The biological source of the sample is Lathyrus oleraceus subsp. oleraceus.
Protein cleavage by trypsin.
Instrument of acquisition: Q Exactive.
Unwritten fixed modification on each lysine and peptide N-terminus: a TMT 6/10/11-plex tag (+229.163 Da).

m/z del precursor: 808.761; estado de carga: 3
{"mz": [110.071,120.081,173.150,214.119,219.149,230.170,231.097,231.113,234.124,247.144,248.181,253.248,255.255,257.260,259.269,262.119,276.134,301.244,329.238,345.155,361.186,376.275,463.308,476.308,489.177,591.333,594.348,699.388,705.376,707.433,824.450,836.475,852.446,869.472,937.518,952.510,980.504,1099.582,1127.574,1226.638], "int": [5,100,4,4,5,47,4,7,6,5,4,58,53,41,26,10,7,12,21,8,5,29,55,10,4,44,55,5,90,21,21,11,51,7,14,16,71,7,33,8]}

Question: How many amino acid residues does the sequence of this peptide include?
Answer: The peptide is 16 residues long.

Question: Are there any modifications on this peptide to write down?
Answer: Negative.

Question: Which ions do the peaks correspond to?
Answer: 120.081 imm F, 214.119 internal VN, 219.149 internal FV-CO, 230.170 cleaved tag, 231.097 internal TE, 234.124 internal NF-CO, 247.144 internal FV, 262.119 internal NF, 276.134 internal FQ, 301.244 a1, 329.238 b1, 361.186 internal FVN, 376.275 y1, 463.308 y2, 476.308 b2, 591.333 b3, 594.348 y3, 705.376 b4, 707.433 y4, 824.450 a5, 836.475 y5, 852.446 b5, 937.518 y6, 952.510 a6, 980.504 b6, 1099.582 a7, 1127.574 b7, 1226.638 b8

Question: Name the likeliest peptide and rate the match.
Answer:
1) VFDNFQFVNFTEIMSK 0.99